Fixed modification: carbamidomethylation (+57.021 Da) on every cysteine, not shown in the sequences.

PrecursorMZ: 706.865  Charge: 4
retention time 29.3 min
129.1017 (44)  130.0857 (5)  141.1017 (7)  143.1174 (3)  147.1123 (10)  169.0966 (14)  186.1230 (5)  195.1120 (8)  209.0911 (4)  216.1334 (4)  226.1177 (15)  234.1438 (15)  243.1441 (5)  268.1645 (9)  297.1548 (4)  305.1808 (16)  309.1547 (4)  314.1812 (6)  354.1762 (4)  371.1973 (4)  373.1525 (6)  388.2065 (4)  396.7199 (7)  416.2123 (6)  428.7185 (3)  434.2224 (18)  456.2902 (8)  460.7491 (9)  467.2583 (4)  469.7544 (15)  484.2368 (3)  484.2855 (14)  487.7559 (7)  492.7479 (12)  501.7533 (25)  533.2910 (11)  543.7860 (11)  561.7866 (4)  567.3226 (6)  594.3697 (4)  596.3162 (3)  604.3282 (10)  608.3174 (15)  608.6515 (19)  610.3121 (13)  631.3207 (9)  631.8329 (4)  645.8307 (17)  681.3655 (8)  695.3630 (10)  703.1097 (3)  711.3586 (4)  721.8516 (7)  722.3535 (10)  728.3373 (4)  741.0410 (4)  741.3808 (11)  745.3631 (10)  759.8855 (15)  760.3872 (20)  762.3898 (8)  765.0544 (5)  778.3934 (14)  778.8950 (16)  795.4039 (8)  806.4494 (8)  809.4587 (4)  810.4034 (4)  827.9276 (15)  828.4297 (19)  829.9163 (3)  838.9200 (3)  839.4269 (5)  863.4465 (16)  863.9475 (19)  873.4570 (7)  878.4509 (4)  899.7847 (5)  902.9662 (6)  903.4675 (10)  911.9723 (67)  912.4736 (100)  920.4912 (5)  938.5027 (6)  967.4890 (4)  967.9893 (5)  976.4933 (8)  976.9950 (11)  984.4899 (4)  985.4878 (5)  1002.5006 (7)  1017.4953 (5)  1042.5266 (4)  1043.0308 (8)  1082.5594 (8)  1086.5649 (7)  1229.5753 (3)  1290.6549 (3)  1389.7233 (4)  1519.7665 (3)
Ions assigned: 147.11 is y1 +K; 234.14 is y2 +S; 305.18 is y3 +A; 434.22 is y4 +E; 533.29 is y5 +V; 604.33 is y6 +A; 741.38 is y7 +H; 1017.50 is y9 +FE; 1229.58 is y11 +PD; 721.85 is y13(2+) +GR; 778.39 is y14(2+) +I; 827.93 is y15(2+) +V; 863.45 is y16(2+) +A; 911.97 is y17(2+) +P; 608.32 is y17(3+); 976.49 is y18(2+) +E; 186.12 is b2 +KG; 314.18 is b3 +Q; 484.29 is b5 +GI; 631.32 is b6 +M(ox); 745.36 is b7 +N; 873.46 is b8 +K; 1002.50 is b9 +E; 501.75 is b9(2+); 1042.53 is b19(2+); 741.04 is b20(3+) +H; 129.10 is y1-H2O; 130.09 is y1-NH3; 216.13 is y2-H2O; 416.21 is y4-H2O; 902.97 is y17-H2O(2+); 903.47 is y17-NH3(2+); 967.49 is y18-H2O(2+); 967.99 is y18-NH3(2+); 169.10 is b2-NH3; 297.15 is b3-NH3; 354.18 is b4-NH3; 467.26 is b5-NH3; 567.32 is b6-CH4SO; 681.37 is b7-CH4SO; 728.34 is b7-NH3; 809.46 is b8-CH4SO; 428.72 is b8-NH3(2+); 938.50 is b9-CH4SO; 984.49 is b9-H2O; 492.75 is b9-H2O(2+); 456.29 is a5; 243.14 is int. NK; 268.16 is int. PAV; 594.37 is int. PAVIGR; 608.65 is y17(3+) iso1; 722.35 is y13(2+) iso1; 778.90 is y14(2+) iso1; 828.43 is y15(2+) iso1; 863.95 is y16(2+) iso1; 912.47 is y17(2+) iso1; 977.00 is y18(2+) iso1; 1043.03 is b19(2+) iso1
Top candidate: KGQGIM(ox)NKEPAVIGRPDFEHAVEASK
P(correct): 0.99
Next best: -
Modified residues: oxidation on M6
Formula: C122H198N36O39S
Share of listed intensity explained: 71%
Bonds covered: 20 of 25
Source protein: Nebulette (NEBL, O76041)
Protein positions: 199-224
Order taken from the database: K1-G2, G4-I5, G14-R15, P16-D17, F18-E19

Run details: The material is from Homo sapiens. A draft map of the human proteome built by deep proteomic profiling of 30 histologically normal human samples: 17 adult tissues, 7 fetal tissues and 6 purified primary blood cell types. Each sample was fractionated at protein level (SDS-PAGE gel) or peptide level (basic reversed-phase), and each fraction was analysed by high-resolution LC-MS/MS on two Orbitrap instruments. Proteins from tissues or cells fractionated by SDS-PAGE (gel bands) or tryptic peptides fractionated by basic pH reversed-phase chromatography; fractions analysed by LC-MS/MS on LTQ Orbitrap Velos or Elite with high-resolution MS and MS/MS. Sample conditions: clinical group: histologically normal; time: fetal; material: heart; extract: basic reversed-phase peptide fractionation; method: basic reversed-phase fractionation, LTQ Orbitrap Elite; fraction: 18. For digestion, trypsin was used. For these spectra the fragmentation method was HCD.